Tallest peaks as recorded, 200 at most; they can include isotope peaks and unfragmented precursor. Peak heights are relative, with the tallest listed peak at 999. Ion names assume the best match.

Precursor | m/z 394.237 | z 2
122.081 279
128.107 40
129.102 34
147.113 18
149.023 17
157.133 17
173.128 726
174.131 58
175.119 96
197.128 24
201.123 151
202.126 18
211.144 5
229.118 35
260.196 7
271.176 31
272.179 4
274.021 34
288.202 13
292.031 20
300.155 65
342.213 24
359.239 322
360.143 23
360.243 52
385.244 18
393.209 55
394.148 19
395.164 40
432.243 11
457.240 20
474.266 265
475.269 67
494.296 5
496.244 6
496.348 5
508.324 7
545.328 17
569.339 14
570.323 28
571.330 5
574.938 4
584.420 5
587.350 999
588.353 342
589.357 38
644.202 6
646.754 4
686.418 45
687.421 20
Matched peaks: {"175.119": "y1", "288.202": "y2", "359.239": "y3", "474.266": "y4", "587.350": "y5", "686.418": "y6", "201.123": "b2", "271.176": "y2-NH3", "342.213": "y3-NH3", "457.240": "y4-NH3", "569.339": "y5-H2O", "570.323": "y5-NH3", "173.128": "a2", "229.118": "internal LD", "300.155": "internal LDA", "174.131": "a2 isotope", "202.126": "b2 isotope", "272.179": "y2-NH3 isotope", "360.243": "y3 isotope", "475.269": "y4 isotope", "571.330": "y5-NH3 isotope", "588.353": "y5 isotope", "589.357": "y5 2nd isotope", "687.421": "y6 isotope"}
Ranked matches:
- TVLDAIR - 99%
Formula: C34H62N10O11
Monoisotopic mass: 786.4600 Da
Bonds covered: 6 of 6
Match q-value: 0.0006

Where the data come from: Biological source: Spironucleus salmonicida. Digestion protease: trypsin. Measurements were performed with Orbitrap Fusion Lumos as the instrument.